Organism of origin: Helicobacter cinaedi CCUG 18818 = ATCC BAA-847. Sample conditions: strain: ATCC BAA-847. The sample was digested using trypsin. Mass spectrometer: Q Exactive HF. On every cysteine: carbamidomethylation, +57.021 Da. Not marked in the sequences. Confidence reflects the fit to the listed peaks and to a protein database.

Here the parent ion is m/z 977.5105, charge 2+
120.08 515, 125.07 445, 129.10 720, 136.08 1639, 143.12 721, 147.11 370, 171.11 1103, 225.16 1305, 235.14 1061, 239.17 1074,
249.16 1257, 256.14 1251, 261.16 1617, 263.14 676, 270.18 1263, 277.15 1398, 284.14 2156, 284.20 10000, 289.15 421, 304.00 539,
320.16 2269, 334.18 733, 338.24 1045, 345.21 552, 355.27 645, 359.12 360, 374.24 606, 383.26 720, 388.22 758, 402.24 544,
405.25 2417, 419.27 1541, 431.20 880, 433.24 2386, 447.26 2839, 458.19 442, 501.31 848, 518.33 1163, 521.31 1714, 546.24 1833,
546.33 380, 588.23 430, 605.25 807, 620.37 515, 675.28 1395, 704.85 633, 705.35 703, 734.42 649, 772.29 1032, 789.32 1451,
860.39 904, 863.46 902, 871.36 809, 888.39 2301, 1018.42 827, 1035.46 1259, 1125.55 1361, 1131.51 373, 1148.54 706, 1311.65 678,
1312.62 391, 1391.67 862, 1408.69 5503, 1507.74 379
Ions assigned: {"120.08": "imm F", "129.10": "y1-H2O", "136.08": "imm Y", "143.12": "a2", "147.11": "y1", "171.11": "b2", "235.14": "int. YV-CO", "249.16": "int. IY-CO", "261.16": "y2", "263.14": "int. YV", "277.15": "int. IY", "284.20": "b3", "359.12": "int. DEN", "374.24": "y3", "419.27": "a4", "431.20": "int. PWF", "447.26": "b4", "458.19": "int. DENV", "518.33": "a5", "521.31": "y4", "546.24": "int. PWFD", "546.33": "b5", "620.37": "y5", "675.28": "int. PWFDE", "704.85": "y11++", "705.35": "y11++ isotope", "734.42": "y6", "789.32": "int. PWFDEN", "863.46": "y7", "1125.55": "y9", "1311.65": "y10", "1391.67": "y11-NH3", "1408.69": "y11", "1507.74": "y12"}
Assignment: GLIYVPWFDENVFINK
Match confidence: very strong
Modified residues: none | Elemental formula: C96H136N20O24 | Calculated monoisotopic mass: 1953.0036 Da | Mass error: +1.4 ppm | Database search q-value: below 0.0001 | From protein: Nitrate reductase (napA, A0AAI8QH72) | Taxon: Helicobacter cinaedi